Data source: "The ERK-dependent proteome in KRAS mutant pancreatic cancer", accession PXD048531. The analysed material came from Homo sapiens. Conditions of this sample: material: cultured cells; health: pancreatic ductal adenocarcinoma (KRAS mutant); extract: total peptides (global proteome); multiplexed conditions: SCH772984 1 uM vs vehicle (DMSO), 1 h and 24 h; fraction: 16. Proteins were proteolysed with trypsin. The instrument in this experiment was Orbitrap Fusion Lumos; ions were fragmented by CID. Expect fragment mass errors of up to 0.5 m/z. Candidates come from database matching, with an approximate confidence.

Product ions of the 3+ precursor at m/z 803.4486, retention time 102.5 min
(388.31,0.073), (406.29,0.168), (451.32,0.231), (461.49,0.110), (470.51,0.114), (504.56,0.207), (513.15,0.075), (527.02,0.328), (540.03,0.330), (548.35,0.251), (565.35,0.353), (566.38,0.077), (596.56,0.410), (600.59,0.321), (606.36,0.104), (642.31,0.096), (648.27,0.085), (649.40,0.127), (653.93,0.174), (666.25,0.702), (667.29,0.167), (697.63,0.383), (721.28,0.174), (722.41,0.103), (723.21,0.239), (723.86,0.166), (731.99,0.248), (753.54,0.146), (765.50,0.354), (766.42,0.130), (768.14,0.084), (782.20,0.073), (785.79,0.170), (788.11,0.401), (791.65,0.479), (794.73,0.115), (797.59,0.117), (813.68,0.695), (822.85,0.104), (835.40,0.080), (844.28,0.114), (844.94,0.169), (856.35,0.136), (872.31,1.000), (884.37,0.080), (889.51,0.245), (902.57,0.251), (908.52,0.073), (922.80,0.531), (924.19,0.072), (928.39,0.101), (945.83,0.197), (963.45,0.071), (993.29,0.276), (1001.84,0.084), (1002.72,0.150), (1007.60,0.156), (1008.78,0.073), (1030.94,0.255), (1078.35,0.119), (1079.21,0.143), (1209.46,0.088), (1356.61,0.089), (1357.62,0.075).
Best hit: [+304.2071]-YQQLAVALDSSYVTNK[+304.2071]
Est. probability: 0.99
Competing matches: none
Formula: C96[13C]14H176N22[15N]4O33 | Intensity explained: 48% | Bonds covered: 10 of 15 | Protein match: Golgin subfamily A member 2 (GOLGA2, Q08379) | Location: 163-178 | Measured neutral mass: 2407.324 Da | Residues the ladder does not order: Y1-A5, S11-Y12
Peak identities: 451.32 (y1), 540.03 (b7++), 548.35 (y2-NH3), 565.35 (y2), 566.38 (y2 iso1), 596.56 (b8++), 649.40 (y3-NH3), 653.93 (b9++), 666.25 (y9++ or y3), 697.63 (b10++), 731.99 (b11-H2O++), 765.50 (y4), 766.42 (y4 iso1), 797.59 (prec-H2O+++), 813.68 (b12-H2O++), 872.31 (b13++), 908.52 (b5), 922.80 (b14++), 1007.60 (b6), 1008.78 (b6 iso1)